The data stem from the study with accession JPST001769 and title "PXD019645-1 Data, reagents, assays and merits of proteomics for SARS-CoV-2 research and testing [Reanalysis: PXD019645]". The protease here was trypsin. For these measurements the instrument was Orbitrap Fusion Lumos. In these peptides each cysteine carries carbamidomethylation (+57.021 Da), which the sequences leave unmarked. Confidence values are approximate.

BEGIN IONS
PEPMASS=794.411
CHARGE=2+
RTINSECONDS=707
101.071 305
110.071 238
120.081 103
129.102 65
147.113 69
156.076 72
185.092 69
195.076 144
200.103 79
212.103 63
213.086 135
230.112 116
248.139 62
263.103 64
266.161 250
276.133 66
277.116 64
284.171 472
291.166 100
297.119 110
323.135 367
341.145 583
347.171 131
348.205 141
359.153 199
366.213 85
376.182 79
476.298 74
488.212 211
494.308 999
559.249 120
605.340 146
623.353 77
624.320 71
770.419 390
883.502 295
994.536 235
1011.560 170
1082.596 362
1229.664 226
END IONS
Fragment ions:
* 147.113 = y1
* 284.171 = y2
* 494.308 = y4
* 623.353 = y5
* 770.419 = y6
* 883.502 = y7
* 1011.560 = y8
* 1082.596 = y9
* 1229.664 = y10
* 359.153 = b3
* 129.102 = y1-H2O
* 266.161 = y2-H2O
* 476.298 = y4-H2O
* 605.340 = y5-H2O
* 994.536 = y8-NH3
* 213.086 = b2-H2O
* 341.145 = b3-H2O
* 488.212 = b4-H2O
* 559.249 = b5-H2O
* 200.103 = internal AQ
* 212.103 = internal TQ-H2O
* 230.112 = internal TQ
* 248.139 = internal QF-CO
* 276.133 = internal QF
* 277.116 = internal FE
* 347.171 = internal QFA
* 348.205 = internal PLH
* 101.071 = immonium Q
* 110.071 = immonium H
* 120.081 = immonium F
Sequences that fit:
#1 ETQFAQIFEPLHK 99%
PTMs: none; Formula: C74H110N18O21; Calculated monoisotopic mass: 1586.8093 Da; Matched intensity: 85%; Bond coverage: 9 of 12; Residues whose order the peaks leave open: E1-Q3, P10-L11